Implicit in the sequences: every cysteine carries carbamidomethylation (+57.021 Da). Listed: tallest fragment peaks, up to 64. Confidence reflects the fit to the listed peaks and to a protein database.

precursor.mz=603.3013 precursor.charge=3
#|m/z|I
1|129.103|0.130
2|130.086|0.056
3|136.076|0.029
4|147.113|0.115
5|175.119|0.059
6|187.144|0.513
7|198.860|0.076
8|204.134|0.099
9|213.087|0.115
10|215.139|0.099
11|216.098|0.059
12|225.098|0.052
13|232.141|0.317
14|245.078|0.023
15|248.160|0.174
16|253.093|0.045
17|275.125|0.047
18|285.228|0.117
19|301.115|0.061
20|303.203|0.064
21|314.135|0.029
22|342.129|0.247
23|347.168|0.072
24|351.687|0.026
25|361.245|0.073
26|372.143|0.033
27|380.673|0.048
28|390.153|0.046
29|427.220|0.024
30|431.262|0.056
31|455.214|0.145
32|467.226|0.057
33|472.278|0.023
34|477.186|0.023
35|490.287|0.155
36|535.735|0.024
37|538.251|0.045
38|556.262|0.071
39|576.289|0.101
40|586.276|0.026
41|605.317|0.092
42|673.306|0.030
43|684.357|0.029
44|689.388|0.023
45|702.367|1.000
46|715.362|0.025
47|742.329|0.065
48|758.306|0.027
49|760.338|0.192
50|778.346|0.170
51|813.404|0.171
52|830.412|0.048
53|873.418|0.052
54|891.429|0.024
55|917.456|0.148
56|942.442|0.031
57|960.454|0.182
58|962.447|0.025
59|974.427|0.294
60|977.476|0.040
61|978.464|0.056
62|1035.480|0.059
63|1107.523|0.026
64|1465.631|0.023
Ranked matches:
* TLDHHSSLSQPDELTK, very high
Modifications: none
Monoisotopic mass: 1806.8748 Da
Precursor mass error: +4.0 ppm
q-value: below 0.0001
Neutral mass: 1806.882 Da
Order not shown by the fragments: T1-L2, D3-H4, H5-S7
Matched peaks: 147.113 y1, 248.160 y2, 361.245 y3, 490.287 y4, 605.317 y5, 702.367 y6, 351.687 y6(2+), 917.456 y8, 215.139 b2, 467.226 b4, 778.346 b7, 891.429 b8, 978.464 b9, 129.103 y1-18, 130.086 y1-17, 472.278 y4-18, 684.357 y6-18, 813.404 y7-17, 586.276 b5-18, 673.306 b6-18, 760.338 b7-18, 380.673 b7-18(2+), 873.418 b8-18, 960.454 b9-18, 187.144 a2, 213.087 internal-PD, 216.098 internal-SQ, 225.098 internal-HS, 245.078 internal-DE, 253.093 internal-DH, 275.125 internal-HH, 342.129 internal-PDE, 390.153 internal-DHH, 455.214 internal-PDEL, 477.186 internal-DHHS, 556.262 internal-PDELT

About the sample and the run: Organism: Schistosoma mansoni. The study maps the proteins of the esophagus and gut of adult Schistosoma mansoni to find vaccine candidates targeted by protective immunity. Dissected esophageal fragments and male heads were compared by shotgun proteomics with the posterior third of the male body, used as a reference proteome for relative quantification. Proteins were subjected to digestion with trypsin.